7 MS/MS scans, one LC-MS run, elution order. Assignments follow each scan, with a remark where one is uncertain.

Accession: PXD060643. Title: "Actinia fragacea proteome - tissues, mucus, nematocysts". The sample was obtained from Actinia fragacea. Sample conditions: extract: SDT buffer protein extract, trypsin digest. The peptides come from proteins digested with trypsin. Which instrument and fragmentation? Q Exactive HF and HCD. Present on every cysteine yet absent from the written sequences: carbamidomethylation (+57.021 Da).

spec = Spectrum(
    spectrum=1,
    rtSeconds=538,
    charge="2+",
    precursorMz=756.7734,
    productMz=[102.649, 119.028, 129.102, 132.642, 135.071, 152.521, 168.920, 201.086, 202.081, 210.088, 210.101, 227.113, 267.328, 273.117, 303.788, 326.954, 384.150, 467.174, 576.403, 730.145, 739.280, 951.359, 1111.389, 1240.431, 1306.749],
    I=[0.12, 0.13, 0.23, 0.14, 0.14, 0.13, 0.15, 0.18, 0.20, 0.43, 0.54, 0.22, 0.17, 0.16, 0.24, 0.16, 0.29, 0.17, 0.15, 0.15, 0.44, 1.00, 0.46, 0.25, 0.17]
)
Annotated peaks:
467.174 → y3
739.280 → y6
951.359 → y8
1111.389 → y9
1240.431 → y10
202.081 → b3
273.117 → b4
129.102 → y1-H2O
384.150 → b5-H2O
201.086 → internal-AE
Suggested sequence: GGSAECPDGNTCCK (90%)

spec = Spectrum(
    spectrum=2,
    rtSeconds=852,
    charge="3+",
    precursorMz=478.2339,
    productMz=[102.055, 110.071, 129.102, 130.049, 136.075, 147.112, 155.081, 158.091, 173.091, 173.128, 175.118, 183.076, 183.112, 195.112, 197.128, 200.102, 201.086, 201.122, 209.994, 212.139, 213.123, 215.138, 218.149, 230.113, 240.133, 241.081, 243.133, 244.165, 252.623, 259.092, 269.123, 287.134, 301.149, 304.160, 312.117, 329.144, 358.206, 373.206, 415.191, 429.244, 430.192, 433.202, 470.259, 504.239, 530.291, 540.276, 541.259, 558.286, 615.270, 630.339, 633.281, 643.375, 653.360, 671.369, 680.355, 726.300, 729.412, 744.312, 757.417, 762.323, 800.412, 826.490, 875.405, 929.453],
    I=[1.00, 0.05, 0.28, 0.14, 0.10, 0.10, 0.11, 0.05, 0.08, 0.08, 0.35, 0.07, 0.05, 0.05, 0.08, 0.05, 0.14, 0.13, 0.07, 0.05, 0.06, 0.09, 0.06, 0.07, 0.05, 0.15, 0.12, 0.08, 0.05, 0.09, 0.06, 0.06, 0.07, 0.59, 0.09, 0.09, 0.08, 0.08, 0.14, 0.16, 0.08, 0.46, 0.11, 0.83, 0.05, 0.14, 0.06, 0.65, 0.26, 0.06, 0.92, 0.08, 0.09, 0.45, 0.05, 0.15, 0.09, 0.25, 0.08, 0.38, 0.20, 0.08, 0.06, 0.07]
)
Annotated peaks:
175.118 → y1
304.160 → y2
433.202 → y3
504.239 → y4
252.623 → y4++
633.281 → y5
762.323 → y6
875.405 → y7
358.206 → b3
429.244 → b4
558.286 → b5
671.369 → b6
800.412 → b7
929.453 → b8
158.091 → y1-NH3
287.134 → y2-NH3
415.191 → y3-H2O
615.270 → y5-H2O
744.312 → y6-H2O
212.139 → b2-H2O
213.123 → b2-NH3
540.276 → b5-H2O
541.259 → b5-NH3
653.360 → b6-H2O
530.291 → a5
643.375 → a6
173.091 → internal-AE-CO
183.076 → internal-AE-H2O
200.102 → internal-QA
201.086 → internal-AE
215.138 → internal-EL-CO
241.081 → internal-EE-H2O
243.133 → internal-EL
259.092 → internal-EE
329.144 → internal-QAE
102.055 → immonium E
Suggested sequence: K(me)SQAELEEAEER (50%); alternatively KSQAE(me)LEEAEER (5%); alternatively anything else (45%)
Localization is not certain.

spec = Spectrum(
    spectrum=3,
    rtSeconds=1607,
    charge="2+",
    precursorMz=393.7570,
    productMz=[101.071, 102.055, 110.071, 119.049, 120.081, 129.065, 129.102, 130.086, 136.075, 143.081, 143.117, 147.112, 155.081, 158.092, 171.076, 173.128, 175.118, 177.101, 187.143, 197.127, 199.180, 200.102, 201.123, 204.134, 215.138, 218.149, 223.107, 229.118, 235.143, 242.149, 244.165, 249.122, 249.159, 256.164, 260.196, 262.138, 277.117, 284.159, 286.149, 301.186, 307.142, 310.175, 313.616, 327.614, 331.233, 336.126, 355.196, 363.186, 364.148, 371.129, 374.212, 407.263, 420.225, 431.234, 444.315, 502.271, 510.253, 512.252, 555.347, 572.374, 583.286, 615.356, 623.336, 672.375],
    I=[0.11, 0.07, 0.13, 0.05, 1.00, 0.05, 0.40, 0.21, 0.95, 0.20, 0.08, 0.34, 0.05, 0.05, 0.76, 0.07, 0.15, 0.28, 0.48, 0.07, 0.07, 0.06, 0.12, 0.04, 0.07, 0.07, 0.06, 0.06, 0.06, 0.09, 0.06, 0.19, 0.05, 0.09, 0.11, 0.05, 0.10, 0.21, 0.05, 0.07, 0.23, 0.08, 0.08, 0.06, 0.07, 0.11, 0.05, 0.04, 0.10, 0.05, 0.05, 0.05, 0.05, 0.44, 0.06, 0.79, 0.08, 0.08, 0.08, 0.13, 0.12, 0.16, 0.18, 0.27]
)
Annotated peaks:
147.112 → y1
218.149 → y2
331.233 → y3
444.315 → y4
572.374 → y5
215.138 → b2
129.102 → y1-H2O
130.086 → y1-NH3
201.123 → y2-NH3
555.347 → y5-NH3
197.127 → b2-H2O
187.143 → a2
101.071 → immonium Q
Suggested sequence: TLQIIAK (80%); alternatively anything else (20%)

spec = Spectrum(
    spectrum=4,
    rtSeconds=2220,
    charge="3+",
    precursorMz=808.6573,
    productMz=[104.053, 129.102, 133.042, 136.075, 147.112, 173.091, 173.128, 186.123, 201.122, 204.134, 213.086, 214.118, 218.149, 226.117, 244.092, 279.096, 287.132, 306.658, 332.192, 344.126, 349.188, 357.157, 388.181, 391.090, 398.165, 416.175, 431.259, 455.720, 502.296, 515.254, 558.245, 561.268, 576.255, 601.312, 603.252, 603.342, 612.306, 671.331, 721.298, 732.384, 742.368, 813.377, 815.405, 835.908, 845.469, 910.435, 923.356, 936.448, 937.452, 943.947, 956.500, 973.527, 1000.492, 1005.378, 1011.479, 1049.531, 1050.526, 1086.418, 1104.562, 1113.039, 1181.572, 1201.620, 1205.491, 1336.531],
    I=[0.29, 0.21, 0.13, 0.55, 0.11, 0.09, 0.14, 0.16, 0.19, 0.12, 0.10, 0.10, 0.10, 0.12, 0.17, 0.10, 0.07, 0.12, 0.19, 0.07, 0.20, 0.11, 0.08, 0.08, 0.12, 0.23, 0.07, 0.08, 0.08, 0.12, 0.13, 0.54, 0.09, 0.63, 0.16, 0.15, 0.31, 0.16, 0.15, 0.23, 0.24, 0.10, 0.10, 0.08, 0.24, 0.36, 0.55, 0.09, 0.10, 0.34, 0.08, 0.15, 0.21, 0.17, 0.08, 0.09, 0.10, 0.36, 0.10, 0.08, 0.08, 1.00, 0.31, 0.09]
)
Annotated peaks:
147.112 → y1
218.149 → y2
349.188 → y3
561.268 → y5
721.298 → y6
923.356 → y8
1086.418 → y9
201.122 → b2
815.405 → b7
1205.491 → b10
603.252 → b10++
1336.531 → b11
129.102 → y1-H2O
173.128 → a2
344.126 → internal-PDM
391.090 → internal-CDD
104.053 → immonium M
133.042 → immonium C(cam)
136.075 → immonium Y
Suggested sequence: VTLKEDECDDMYDSCPDMAK as its M+2 isotope (99%)

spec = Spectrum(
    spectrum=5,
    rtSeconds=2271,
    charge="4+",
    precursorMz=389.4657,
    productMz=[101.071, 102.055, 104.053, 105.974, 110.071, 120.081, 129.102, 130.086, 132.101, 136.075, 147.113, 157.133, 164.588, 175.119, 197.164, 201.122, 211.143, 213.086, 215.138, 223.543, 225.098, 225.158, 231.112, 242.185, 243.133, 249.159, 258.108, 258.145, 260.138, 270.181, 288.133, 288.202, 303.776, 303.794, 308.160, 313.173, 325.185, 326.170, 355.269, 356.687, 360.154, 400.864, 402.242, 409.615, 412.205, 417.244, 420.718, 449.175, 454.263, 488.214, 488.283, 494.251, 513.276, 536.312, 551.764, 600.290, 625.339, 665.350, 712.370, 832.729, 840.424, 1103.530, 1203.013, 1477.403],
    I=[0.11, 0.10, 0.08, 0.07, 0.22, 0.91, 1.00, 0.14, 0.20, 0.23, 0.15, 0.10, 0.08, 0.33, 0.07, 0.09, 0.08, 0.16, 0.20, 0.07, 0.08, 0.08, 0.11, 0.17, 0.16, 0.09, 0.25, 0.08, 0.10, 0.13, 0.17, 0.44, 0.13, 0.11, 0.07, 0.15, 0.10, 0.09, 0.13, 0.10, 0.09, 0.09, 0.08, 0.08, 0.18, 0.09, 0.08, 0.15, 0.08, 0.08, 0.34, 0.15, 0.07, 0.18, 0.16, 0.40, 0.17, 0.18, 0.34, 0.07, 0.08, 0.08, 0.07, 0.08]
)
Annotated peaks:
175.119 → y1
288.202 → y2
417.244 → y3
488.283 → y4
625.339 → y5
313.173 → y5++
712.370 → y6
356.687 → y6++
840.424 → y7
420.718 → y7++
494.251 → y8++
551.764 → y9++
600.290 → y10++
242.185 → b2
355.269 → b3
412.205 → y7-NH3++
225.158 → b2-NH3
211.143 → internal-LP
213.086 → internal-PD
215.138 → internal-EI-CO
225.098 → internal-SH
243.133 → internal-EI
326.170 → internal-LPD
360.154 → internal-PDF
454.263 → internal-KLPD
488.214 → internal-PDFQ
101.071 → immonium Q
102.055 → immonium E
110.071 → immonium H
120.081 → immonium F
Suggested sequence: IKLPDFQSHAEIR as its M+1 isotope (99%)

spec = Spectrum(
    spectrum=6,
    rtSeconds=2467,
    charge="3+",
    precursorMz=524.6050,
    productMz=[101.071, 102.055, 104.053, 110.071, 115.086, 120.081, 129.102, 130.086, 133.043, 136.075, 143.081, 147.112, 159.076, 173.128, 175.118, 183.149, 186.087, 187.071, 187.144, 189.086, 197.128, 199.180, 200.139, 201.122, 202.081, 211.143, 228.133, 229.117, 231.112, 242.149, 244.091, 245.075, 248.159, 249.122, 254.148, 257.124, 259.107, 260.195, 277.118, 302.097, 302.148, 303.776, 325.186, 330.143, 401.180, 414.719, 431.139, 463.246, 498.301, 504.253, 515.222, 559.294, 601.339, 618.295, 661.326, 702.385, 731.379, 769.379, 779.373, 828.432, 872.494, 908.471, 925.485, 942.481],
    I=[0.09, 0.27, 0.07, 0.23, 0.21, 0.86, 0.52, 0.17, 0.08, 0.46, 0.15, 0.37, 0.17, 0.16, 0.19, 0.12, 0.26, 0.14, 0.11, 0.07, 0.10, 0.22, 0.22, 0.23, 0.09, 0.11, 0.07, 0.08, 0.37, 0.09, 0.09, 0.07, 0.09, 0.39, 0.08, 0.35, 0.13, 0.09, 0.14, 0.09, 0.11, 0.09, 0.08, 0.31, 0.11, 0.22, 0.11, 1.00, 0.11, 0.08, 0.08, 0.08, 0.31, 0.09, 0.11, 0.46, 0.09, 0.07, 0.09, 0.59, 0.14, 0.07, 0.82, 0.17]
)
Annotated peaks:
147.112 → y1
504.253 → y4
618.295 → y5
731.379 → y6
828.432 → y7
414.719 → y7++
925.485 → y8
463.246 → y8++
277.118 → b2
129.102 → y1-H2O
130.086 → y1-NH3
259.107 → b2-H2O
330.143 → b3-H2O
401.180 → b4-H2O
515.222 → b5-H2O
102.055 → a1
249.122 → a2
115.086 → internal-AA-CO
143.081 → internal-AA
183.149 → internal-LP-CO
186.087 → internal-AN
200.139 → internal-NL-CO
211.143 → internal-LP
228.133 → internal-NL
257.124 → internal-AAN
325.186 → internal-NLP
559.294 → internal-PPLNH
110.071 → immonium H
120.081 → immonium F
136.075 → immonium Y
Suggested sequence: EFAANLPPLNHGYK as its M+1 isotope (99%)

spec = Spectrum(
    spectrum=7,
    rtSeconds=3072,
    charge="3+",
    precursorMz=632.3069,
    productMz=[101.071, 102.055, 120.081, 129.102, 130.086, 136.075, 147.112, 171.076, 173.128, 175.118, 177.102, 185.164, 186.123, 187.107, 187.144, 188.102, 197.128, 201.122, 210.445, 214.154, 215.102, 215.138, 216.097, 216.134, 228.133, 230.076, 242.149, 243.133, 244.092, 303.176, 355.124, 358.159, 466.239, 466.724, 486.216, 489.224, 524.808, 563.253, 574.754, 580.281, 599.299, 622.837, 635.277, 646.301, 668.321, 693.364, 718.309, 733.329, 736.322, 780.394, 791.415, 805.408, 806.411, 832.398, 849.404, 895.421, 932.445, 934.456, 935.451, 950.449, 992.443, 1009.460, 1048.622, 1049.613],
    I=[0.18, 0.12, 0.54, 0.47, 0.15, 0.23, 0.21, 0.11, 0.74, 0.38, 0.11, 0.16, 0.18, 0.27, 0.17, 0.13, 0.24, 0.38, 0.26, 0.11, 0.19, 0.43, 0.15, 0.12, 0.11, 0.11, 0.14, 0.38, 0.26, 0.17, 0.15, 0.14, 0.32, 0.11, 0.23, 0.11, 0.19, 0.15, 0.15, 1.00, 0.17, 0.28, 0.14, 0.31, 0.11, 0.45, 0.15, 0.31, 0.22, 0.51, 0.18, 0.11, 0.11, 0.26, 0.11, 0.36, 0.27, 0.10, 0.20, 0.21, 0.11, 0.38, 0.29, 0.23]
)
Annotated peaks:
175.118 → y1
303.176 → y2
466.239 → y3
580.281 → y4
693.364 → y5
780.394 → y6
895.421 → y7
1009.460 → y8
243.133 → b2
358.159 → b3
486.216 → b4
599.299 → b5
563.253 → y4-NH3
992.443 → y8-NH3
668.321 → b6-H2O
215.138 → a2
101.071 → immonium Q
102.055 → immonium E
136.075 → immonium Y
Suggested sequence: LEDQLSSLNDSLNYQR (99%)